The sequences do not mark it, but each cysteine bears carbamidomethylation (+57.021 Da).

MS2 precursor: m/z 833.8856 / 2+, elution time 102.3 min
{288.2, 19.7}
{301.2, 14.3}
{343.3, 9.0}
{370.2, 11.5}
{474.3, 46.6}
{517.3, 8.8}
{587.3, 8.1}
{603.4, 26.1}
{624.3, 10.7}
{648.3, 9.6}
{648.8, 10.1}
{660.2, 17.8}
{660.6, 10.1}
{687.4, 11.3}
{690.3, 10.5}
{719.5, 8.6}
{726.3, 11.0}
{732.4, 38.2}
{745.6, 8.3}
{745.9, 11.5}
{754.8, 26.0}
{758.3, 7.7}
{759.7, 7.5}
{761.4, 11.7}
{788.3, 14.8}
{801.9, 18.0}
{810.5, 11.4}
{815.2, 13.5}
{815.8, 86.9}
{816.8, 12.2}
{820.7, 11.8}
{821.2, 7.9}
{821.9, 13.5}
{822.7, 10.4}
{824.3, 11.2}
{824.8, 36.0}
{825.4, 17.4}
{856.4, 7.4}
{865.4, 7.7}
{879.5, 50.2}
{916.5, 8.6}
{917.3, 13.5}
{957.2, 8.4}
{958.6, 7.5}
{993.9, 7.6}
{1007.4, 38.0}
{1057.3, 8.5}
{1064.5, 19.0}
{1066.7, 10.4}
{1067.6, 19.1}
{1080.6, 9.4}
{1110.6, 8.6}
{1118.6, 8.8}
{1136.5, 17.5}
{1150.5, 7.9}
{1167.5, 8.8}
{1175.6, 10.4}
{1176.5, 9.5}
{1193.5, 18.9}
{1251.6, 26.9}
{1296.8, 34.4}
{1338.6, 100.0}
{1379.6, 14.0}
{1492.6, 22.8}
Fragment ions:
| m/z | ion |
|---|---|
| 288.2 | y2 +IR |
| 474.3 | y3 +W |
| 603.4 | y4 +E |
| 732.4 | y5 +E |
| 879.5 | y6 +F |
| 1007.4 | y7 +Q |
| 1136.5 | y8 +E |
| 1251.6 | y9 +D |
| 1338.6 | y10 +S |
| 726.3 | y11²⁺ +L |
| 754.8 | y12²⁺ +G |
| 660.2 | b7 |
| 788.3 | b8 +Q |
| 1064.5 | b10 +FE |
| 1193.5 | b11 +E |
| 1379.6 | b12 +W |
| 1492.6 | b13 +I |
| 917.3 | b9-H2O |
| 301.2 | a4 |
| 824.8 | p-H2O²⁺ |
Rank 1: SAGLSDEQFEEWIR, probability 0.99
Monoisotopic mass: 1665.7635 Da; Precursor mass error: -4.1 ppm; Intensity explained: 51%; Cleavages seen: 12 of 13; Species: Prymnesium parvum; Precursor neutral mass: 1665.757 Da

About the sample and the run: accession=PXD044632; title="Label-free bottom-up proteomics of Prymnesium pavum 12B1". Sample: Prymnesium parvum. The sample: strain: 12B1; material: lyophilized cell pellet; extract: tryptic peptides (urea/SDS lysate). The protease here was trypsin. Fragment spectra were generated by CID and measured on Orbitrap Fusion. Fragments were measured at unit resolution, so match them within 0.5 m/z.